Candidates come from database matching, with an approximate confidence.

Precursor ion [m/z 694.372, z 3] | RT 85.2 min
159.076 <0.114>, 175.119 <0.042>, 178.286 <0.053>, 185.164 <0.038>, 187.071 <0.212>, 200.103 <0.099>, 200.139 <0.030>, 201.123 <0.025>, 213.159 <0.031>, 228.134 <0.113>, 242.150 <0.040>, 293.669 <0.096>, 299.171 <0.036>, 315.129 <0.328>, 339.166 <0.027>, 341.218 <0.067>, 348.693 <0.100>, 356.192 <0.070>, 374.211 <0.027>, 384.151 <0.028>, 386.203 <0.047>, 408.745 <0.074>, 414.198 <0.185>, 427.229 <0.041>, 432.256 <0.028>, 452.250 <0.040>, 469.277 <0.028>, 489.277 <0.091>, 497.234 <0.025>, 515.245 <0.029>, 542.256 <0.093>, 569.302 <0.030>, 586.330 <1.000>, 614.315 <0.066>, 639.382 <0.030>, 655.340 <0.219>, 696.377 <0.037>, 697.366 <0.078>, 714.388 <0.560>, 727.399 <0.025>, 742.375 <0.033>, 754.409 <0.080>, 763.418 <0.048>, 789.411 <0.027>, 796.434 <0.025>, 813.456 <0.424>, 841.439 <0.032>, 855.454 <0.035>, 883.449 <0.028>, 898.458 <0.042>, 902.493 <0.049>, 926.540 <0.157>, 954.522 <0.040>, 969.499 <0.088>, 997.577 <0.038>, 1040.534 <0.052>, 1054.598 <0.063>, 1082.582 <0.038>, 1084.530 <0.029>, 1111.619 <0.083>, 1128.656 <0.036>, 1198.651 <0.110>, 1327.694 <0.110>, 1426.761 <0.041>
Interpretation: LDPTVLDAGELANRTGSVPR, probability 0.60
Neutral mass: 2080.094 Da
Marked peaks: y1 175.119 | y13 1327.694 | b6 639.382 | b7 754.409 | y13-H2O(2+) 655.340 | a2 201.123

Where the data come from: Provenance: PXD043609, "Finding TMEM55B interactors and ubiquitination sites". Sample from Homo sapiens. Adenovirus-expressed TMEM55B-WT-GFP or P66A-GFP in U2OS cells, ±300 µM NaAsO2 for 2 h; GFP-Trap immunoprecipitation, SDS-PAGE gel bands, TCEP/chloroacetamide, chymotrypsin digestion; nanoLC (Ultimate 3000) on Orbitrap Fusion Lumos; Mascot/Proteome Discoverer label-free AUC. Sample conditions: strain: U2OS; material: cells; genotype: overexpression of TMEM55B-GFP; extract: GFP immunoprecipitation, gel bands. Precursors were fragmented using HCD; instrument: Orbitrap Fusion Lumos.